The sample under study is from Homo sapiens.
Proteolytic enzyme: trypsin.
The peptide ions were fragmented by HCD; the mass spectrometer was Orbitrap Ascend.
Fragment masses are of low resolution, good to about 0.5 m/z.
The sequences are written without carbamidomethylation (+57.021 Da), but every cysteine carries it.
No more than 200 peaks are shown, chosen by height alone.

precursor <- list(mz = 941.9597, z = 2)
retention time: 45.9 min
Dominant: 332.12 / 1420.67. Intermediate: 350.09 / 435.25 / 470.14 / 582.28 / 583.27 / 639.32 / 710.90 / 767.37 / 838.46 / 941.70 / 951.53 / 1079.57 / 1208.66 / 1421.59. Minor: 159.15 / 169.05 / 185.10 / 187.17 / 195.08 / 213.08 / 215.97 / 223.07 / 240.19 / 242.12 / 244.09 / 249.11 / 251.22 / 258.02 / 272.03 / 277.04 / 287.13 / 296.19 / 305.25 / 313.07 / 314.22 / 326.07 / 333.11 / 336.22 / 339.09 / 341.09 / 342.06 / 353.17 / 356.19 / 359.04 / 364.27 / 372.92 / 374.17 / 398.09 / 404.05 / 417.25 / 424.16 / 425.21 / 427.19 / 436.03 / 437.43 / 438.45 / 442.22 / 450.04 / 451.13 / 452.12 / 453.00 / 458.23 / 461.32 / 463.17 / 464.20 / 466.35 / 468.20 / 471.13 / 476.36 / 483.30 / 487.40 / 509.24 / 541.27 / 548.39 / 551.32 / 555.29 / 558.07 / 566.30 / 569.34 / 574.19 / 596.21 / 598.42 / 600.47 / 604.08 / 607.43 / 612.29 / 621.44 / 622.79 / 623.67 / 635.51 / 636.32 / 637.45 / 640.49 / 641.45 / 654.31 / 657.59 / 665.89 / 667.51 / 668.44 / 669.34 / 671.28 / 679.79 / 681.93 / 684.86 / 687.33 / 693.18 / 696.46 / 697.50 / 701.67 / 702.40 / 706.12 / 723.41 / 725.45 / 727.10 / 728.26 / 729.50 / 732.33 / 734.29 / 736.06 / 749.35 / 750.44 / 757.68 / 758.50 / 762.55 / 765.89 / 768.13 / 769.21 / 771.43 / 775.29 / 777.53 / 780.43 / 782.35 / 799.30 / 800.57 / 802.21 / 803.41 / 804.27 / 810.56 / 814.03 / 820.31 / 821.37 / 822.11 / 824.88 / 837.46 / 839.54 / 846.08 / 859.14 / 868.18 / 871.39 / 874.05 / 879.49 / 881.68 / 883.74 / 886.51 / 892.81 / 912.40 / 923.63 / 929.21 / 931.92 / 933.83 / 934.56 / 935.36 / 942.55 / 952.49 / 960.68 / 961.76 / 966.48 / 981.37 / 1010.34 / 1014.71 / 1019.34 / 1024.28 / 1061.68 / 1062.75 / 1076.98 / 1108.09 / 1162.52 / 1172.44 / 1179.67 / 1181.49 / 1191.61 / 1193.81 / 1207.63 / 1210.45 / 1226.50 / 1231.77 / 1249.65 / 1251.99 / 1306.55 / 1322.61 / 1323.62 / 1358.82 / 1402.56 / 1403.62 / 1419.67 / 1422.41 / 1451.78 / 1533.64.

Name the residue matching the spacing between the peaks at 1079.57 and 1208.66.
Peak-to-peak difference 129.09; matches glutamate (E), residue mass 129.04.

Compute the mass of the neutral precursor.
Take the m/z, subtract 1.00728, multiply what remains by 2, and you get 1881.905 Da.

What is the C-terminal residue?
Arginine (R).

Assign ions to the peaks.
332.12 → b3-H2O
350.09 → b3
356.19 → y3
435.25 → a4
582.28 → y5
639.32 → y6
640.49 → y6 iso1
710.90 → y13(2+)
750.44 → y7-NH3
767.37 → y7
821.37 → y8-NH3
838.46 → y8
839.54 → y8 iso1
951.53 → y9
952.49 → y9 iso1
1079.57 → y10
1208.66 → y11
1323.62 → y12
1402.56 → y13-H2O
1403.62 → y13-NH3
1420.67 → y13
1421.59 → y13 iso1

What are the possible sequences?
VSYIPDEQIAQGPENGR[+10.0083]
Probability: 0.99

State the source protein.
Insulin-like growth factor 2 mRNA-binding protein 1 (IGF2BP1, Q9NZI8), residues 151 to 167.